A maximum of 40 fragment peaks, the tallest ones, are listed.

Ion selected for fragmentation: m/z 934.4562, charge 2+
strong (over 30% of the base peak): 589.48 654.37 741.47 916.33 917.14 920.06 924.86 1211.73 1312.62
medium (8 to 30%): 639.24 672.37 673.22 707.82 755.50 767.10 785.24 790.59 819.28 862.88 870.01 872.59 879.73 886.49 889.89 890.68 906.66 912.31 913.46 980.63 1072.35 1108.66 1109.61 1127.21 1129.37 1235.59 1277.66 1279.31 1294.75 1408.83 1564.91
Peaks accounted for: 589.48 [y(5)+] | 819.28 [y(7)+ +MV] | 1211.73 [y(10)+ +NDY] | 1312.62 [y(11)+ +T] | 886.49 [b(8)+] | 1408.83 [b(12)+] | 639.24 [b(6)-H2O+]
Potential peptides:
1. LSEIITNDYMVEGDLR (0.90)
Chemical formula: C80H130N20O29S | Intensity explained: 21% | Cleavages seen: 6 of 15 | Protein: Small ribosomal subunit protein uS13 (rpsM, A0A1M5ZSJ9) | Organism: Butyrivibrio fibrisolvens | Observed mass: 1866.898 Da | Residues the ladder does not order: L1-I5, N7-D8, M10-V11, G13-R16

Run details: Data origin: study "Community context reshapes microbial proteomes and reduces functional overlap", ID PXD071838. Digestion protease: trypsin. Acquired with CID fragmentation. Fragment m/z values are accurate only to about 0.5.